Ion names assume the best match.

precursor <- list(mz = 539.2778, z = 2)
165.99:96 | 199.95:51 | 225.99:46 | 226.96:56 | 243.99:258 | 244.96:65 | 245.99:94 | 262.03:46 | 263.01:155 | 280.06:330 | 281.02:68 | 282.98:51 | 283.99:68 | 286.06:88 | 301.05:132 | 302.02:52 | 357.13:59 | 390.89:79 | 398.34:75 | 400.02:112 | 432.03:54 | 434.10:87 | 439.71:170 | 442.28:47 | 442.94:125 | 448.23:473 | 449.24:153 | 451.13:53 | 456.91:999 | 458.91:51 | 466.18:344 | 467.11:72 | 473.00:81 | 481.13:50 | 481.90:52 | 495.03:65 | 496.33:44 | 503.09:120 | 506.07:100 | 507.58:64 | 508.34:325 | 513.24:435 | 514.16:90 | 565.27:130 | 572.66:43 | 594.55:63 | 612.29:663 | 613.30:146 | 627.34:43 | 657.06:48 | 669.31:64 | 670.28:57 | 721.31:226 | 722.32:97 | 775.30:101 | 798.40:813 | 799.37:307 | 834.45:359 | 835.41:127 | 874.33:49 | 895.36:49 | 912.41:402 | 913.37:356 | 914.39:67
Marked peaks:
- y1, 165.99
- b2-H2O, 225.99
- b2-NH3, 226.96
- b2, 243.99
- y2-H2O, 262.03
- y2-NH3, 263.01
- y2, 280.06
- b3, 357.13
- y3-H2O, 448.23
- y3-H2O isotope, 449.24
- b7^2, 456.91
- y3, 466.18
- y3 isotope, 467.11
- y7^2, 481.90
- b4, 513.24
- b4 isotope, 514.16
- y4, 565.27
- b5, 612.29
- b5 isotope, 613.30
- y5, 721.31
- y5 isotope, 722.32
- b6, 798.40
- b6 isotope, 799.37
- y6, 834.45
- y6 isotope, 835.41
- b7-NH3, 895.36
- b7, 912.41
Best match: DQLRVWNF
Match confidence: almost certain, 99%
Chemical formula: C50H72N14O13; Precursor mass error: +0.7 ppm; Intensity explained: 68%; Cleavages seen: 7 of 7; Residues the ladder does not order: none

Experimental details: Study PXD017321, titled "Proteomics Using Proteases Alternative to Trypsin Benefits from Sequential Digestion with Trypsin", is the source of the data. Sample from Schizosaccharomyces pombe OY26. The sample: strain: oy26; material: whole cell lysate; extract: in-gel digest with AspN. Digestion enzyme: Asp-N. Run on LTQ Orbitrap Elite, fragmented with CID. The fragment scans are low resolution (about ±0.5 m/z).